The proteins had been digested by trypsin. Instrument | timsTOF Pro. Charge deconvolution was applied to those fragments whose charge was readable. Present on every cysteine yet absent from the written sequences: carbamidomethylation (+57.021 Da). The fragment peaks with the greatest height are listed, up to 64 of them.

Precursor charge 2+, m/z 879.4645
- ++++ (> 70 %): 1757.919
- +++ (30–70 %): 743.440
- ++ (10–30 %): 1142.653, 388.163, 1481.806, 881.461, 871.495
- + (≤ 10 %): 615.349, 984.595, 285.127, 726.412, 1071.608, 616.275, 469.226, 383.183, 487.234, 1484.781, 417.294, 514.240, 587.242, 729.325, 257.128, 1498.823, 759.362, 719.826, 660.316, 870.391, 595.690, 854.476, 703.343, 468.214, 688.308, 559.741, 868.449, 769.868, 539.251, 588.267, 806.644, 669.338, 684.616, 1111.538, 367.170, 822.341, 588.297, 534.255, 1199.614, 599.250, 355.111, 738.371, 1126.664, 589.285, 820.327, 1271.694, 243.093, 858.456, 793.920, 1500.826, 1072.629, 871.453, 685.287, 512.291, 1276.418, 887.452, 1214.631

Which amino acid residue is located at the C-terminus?
Lysine, i.e. K.

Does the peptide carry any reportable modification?
No.

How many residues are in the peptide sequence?
Length: 15 residues.

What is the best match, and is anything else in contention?
1. MQQVEASLQPETLRK - 0.99

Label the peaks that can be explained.
1757.919: precursor
743.440: y6
1142.653: y10
388.163: b3
1481.806: y13-NH3
871.495: y7
984.595: y8
726.412: y6-NH3
1071.608: y9
616.275: b5
469.226: b4-H2O
487.234: b4
1498.823: y13
870.391: b8-NH3
854.476: y7-NH3
599.250: b5-NH3
1271.694: y11

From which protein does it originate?
Serine protease inhibitor A3C (Serpina3c, P29621), residues 282 to 296; number of other genes with the same peptide: 5.

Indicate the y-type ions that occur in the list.
y6, y7, y8, y9, y10, y11 and y13.

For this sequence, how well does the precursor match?
The computed m/z is 879.4644; the error is therefore +0.2 ppm.